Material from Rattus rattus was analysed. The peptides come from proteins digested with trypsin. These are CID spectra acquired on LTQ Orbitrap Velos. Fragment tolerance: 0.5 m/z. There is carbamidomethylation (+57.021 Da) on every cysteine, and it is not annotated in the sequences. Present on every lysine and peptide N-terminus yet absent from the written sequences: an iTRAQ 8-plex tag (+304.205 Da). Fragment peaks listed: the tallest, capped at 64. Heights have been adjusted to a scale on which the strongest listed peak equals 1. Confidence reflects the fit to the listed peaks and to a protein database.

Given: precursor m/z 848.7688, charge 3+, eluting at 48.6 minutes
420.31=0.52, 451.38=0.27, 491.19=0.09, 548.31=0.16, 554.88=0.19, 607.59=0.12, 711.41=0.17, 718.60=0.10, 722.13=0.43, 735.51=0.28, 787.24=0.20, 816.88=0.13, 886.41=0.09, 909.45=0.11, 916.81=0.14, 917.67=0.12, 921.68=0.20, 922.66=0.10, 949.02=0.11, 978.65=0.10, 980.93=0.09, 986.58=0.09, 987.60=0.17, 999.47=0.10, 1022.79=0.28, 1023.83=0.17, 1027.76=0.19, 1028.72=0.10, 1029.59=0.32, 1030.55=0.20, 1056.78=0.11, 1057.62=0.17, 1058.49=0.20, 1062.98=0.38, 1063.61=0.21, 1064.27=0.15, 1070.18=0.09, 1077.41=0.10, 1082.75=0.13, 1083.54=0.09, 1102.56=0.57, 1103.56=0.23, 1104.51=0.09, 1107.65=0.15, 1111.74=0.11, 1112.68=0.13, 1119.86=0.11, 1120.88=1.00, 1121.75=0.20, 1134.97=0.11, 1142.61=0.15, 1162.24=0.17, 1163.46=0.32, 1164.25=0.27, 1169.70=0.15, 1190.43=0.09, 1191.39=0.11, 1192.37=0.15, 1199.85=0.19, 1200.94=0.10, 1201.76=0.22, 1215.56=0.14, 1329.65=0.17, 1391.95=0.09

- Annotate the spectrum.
  607.59 = y2, 735.51 = y3, 921.68 = y5, 1022.79 = y6, 1169.70 = y7, 722.13 = y9²⁺, 1027.76 = y14²⁺, 1062.98 = y15²⁺, 420.31 = b1, 548.31 = b3, 711.41 = b4, 987.60 = b6, 1102.56 = b7, 1215.56 = b8, 922.66 = y5 13C, 1023.83 = y6 13C, 1103.56 = b7 13C

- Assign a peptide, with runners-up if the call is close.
  #1 DAGYEFDICFTSVQKR [almost certain]

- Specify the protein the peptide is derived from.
  Phosphoglycerate mutase 1 (Pgam1, P25113, Rattus norvegicus), residues 47 to 62.

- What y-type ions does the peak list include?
  y2, y3, y5, y6, y7, y9, y14 and y15.

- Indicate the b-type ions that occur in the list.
  b1, b3, b4, b6, b7 and b8.

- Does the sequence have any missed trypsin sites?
  missed=1; after K15.